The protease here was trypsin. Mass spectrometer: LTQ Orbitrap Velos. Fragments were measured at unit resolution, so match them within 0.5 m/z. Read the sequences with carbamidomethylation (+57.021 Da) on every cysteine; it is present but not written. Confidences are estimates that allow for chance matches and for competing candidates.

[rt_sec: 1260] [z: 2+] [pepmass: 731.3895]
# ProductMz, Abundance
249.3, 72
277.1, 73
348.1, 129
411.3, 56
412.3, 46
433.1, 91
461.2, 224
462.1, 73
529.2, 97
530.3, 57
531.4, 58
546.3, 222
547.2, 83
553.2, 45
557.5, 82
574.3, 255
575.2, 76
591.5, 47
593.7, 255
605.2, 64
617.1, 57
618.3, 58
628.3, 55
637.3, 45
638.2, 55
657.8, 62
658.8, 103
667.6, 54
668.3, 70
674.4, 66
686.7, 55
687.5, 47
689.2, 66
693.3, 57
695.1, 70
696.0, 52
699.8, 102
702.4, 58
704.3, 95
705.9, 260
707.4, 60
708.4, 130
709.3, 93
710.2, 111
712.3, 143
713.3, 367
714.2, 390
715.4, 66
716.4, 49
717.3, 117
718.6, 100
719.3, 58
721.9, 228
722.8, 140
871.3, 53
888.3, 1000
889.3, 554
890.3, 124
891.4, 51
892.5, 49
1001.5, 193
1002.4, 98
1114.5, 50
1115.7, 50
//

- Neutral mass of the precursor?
  1460.764 Da, found by subtracting 1.00728 from the m/z and multiplying the difference by 2.

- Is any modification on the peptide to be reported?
  Negative.

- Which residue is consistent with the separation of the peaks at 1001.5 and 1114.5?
  Delta = 113.0; match: leucine or isoleucine (L/I) (residue mass 113.1).

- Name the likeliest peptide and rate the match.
  YLALLPYTDKHQ, probability 0.99

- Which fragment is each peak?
  y5 at 628.3, y7 at 888.3, y8 at 1001.5, y9 at 1114.5, b2 at 277.1, b3 at 348.1, b4 at 461.2, b5 at 574.3, y7-NH3 at 871.3, a4 at 433.1, a5 at 546.3, b4 13C at 462.1, b5 13C at 575.2, y7 13C at 889.3, y8 13C at 1002.4